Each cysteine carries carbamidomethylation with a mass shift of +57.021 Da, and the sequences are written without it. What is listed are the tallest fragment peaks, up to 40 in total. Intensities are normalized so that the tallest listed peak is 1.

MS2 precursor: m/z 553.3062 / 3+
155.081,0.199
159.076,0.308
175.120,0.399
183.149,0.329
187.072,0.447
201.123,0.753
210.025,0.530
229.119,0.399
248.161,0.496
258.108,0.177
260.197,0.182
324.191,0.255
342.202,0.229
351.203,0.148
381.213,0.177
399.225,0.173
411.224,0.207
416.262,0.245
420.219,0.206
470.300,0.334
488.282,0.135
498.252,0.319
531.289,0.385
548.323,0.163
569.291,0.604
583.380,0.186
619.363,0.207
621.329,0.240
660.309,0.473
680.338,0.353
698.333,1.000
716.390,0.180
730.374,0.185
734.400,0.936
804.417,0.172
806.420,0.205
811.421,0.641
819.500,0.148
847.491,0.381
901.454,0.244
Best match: YTKLDLLIEASYTK
Confidence in the match: 99%
Next best: none
Modifications: none; Explained intensity: 55%; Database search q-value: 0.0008; Protein: Complement C5 isoform X1 (c5, A0A1S3PRG9); Protein positions: 1321-1334
Assignments:
159.076,internal AS
201.123,internal LD-CO
229.119,internal LD
248.161,y2
342.202,internal LDL
411.224,y3
470.300,internal KLDL
488.282,b4-H2O
498.252,y4
569.291,y5
621.329,b5
698.333,y6
716.390,b6-H2O
734.400,b6
811.421,y7
819.500,a7
847.491,b7

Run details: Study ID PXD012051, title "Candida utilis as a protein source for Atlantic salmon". The specimen is from Salmo salar. Sample details: material: blood plasma. The protease used was trypsin. Instrument | Q Exactive.